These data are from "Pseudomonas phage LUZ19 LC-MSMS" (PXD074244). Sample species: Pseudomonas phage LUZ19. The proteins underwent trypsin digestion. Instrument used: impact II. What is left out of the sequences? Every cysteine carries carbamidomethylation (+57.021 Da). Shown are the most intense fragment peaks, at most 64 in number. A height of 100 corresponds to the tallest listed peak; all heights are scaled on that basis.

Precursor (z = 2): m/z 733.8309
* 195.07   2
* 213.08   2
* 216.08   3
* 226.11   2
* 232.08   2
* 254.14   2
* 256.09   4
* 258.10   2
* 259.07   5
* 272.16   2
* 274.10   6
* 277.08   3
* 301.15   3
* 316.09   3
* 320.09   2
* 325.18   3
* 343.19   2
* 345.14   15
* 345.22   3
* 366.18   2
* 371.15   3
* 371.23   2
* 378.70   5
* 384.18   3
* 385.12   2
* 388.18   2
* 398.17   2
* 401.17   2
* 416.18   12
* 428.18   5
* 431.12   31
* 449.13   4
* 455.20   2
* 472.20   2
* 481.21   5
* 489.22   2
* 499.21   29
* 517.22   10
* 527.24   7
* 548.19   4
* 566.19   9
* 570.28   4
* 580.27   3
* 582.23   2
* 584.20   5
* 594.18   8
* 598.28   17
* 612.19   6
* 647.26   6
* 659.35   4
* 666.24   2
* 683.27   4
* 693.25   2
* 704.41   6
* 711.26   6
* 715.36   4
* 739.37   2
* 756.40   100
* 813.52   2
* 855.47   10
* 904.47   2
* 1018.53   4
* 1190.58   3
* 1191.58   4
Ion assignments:
259.07	b2-H2O
277.08	b2
316.09	b3-H2O
320.09	M[Oxidation]GD internal
345.22	y3
378.70	y8^2
431.12	b4-H2O
449.13	b4
548.19	b5-CH4SO
584.20	a5
594.18	b5-H2O
612.19	b5
647.26	b6-CH4SO
659.35	y7
683.27	a6
693.25	b6-H2O
711.26	b6
739.37	y8-NH3
756.40	y8
855.47	y9
1018.53	y10
1190.58	y12
Assignment: EM[Oxidation]GDYVPGGAEAVR, 90%
PTMs: oxidation on M2
Molecular formula: C61H95N17O23S
Monoisotopic mass: 1465.6507 Da
Intensity explained: 53%
Bonds covered: 6 of 13
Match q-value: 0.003
Measured neutral mass: 1465.647 Da
Termini: one end was not made by the enzyme
Residues the ladder does not order: E1-M2, G3-D4, G8-E11, A12-R14